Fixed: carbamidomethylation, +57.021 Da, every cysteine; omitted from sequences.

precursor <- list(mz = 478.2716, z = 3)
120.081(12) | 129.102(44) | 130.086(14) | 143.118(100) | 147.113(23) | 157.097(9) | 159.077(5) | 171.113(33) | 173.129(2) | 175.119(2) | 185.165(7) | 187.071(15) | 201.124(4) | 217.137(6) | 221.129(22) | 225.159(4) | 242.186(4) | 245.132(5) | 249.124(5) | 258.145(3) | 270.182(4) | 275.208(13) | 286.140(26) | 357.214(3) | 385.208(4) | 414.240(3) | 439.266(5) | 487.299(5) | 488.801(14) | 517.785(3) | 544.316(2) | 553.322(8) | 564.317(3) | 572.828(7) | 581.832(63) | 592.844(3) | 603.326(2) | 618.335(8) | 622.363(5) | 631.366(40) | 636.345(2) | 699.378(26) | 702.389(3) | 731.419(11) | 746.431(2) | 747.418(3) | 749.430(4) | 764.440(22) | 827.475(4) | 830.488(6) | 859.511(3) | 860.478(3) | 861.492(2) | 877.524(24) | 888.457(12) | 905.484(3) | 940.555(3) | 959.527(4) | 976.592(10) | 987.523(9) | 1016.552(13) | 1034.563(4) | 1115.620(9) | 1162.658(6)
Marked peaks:
175.119 y1 +R
487.299 y4 +AIQ
699.378 y6 +PD
827.475 y7 +K
414.240 y7^2
940.555 y8 +L
592.844 y10^2 +LM
249.124 b2 +TF
221.129 a2
120.081 imm F
Interpretation: TFLMLKPDAIQR
Match probability: 0.90
Next best: none
PTMs: none
Share of listed intensity explained: 12%
Protein: Nucleoside diphosphate kinase (ndk, A0A857DFB3)
Protein's organism: Dehalobacter restrictus
Order not shown by the fragments: T1-F2, L3-M4, P7-D8, A9-Q11
Probable second peptide in the scan: GLVGEVIGRFEKK (3+), giving y1 147.113, b2 171.113, b3 270.182, y2 275.208, y6 764.440, y7 877.524, y8 976.592, y10 1162.658

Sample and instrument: Sample: Dehalobacter restrictus. Proteins were proteolysed with trypsin. Instrument: Orbitrap Exploris 480; fragmentation: HCD.